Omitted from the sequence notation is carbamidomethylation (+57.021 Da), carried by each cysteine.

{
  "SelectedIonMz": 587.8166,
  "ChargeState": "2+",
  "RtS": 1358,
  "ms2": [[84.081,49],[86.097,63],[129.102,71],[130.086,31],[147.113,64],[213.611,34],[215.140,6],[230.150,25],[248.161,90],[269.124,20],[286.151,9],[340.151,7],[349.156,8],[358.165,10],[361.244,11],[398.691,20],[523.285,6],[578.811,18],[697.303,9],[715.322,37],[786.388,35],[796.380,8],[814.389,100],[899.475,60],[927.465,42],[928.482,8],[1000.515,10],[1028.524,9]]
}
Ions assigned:
mz,ion
147.113,y1
248.161,y2
361.244,y3
523.285,y9^2
286.151,b2
715.322,b6
358.165,b6^2
814.389,b7
927.465,b8
1028.524,b9
129.102,y1-H2O
130.086,y1-NH3
230.150,y2-H2O
269.124,b2-NH3
697.303,b6-H2O
349.156,b6-H2O^2
796.380,b7-H2O
398.691,b7-H2O^2
786.388,a7
899.475,a8
578.811,precursor-H2O^2
215.140,int. IT
84.081,K-NH3 immonium
86.097,L/I immonium
Potential peptides:
1. ERPCATVITK, probability 0.99
Elemental formula: C49H87N15O16S
Calculated monoisotopic mass: 1173.6176 Da
Share of listed intensity explained: 93%
Bonds covered: 6 of 9
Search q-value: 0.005
Protein's organism: Dreissena polymorpha
Observed mass: 1173.619 Da
Order not shown by the fragments: P3-T6

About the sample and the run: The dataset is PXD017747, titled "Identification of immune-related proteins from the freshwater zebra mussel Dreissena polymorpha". The material is from Dreissena polymorpha. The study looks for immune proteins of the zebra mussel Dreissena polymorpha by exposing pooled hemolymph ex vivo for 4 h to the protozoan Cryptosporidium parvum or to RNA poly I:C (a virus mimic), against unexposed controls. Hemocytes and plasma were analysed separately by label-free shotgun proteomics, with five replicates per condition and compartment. Digestion enzyme: trypsin. Instrument: Q Exactive HF.